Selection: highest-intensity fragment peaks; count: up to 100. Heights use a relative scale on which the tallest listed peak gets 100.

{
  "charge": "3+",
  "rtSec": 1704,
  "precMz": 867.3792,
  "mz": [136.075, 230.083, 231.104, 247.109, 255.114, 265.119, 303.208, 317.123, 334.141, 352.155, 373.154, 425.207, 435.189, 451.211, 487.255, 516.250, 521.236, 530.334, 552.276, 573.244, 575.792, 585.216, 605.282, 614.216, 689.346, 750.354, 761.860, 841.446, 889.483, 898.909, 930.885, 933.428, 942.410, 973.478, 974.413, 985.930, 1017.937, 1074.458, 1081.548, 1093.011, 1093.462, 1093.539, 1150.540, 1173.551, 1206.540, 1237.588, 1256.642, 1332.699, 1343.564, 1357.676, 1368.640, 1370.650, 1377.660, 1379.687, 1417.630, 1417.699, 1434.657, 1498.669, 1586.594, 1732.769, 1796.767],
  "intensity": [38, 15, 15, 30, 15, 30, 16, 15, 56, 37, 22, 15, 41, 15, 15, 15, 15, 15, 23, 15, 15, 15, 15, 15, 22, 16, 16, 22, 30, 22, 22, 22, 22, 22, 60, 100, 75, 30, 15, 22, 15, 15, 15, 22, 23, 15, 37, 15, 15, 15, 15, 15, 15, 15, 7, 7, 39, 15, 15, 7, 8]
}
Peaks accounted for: y2 at 303.208 | y5 at 530.334 | y10 at 889.483 | y12 at 1093.539 | y13 at 1150.540 | y13²⁺ at 575.792 | y14 at 1237.588 | y17 at 1498.669 | y21²⁺ at 930.885 | y22²⁺ at 974.413 | y23²⁺ at 1017.937 | y24²⁺ at 1074.458 | y26²⁺ at 1206.540 | b3 at 352.155 | y21-CH4SO²⁺ at 898.909 | y23-CH4SO²⁺ at 985.930 | b3-H2O at 334.141 | b4-H2O at 435.189 | Y immonium at 136.075
Candidate: TSYTISSGSMSGGM[Oxidation]SGGM[Oxidation]GGGMGGGIRK
Confidence: 60%
Other candidates: TSYTISSGSM[Oxidation]SGGMSGGM[Oxidation]GGGMGGGIRK - 20%; TSYTISSGSMSGGM[Oxidation]SGGMGGGM[Oxidation]GGGIRK - 5%; another sequence or form - 15%
Localization is not certain.
Precursor neutral mass: 2599.116 Da

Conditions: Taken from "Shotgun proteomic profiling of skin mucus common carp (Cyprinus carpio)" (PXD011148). The sample material stems from Cyprinus carpio. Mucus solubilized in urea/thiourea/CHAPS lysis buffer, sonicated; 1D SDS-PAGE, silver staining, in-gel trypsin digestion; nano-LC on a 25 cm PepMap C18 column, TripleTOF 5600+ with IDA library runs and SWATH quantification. The sample: material: skin mucus; treatment: Ichthyophthirius multifiliis exposure by cohabitation; time: 9 days post-exposure; group: exposed 9 days. Enzymatic digestion was performed using trypsin. Instrument: TripleTOF 5600.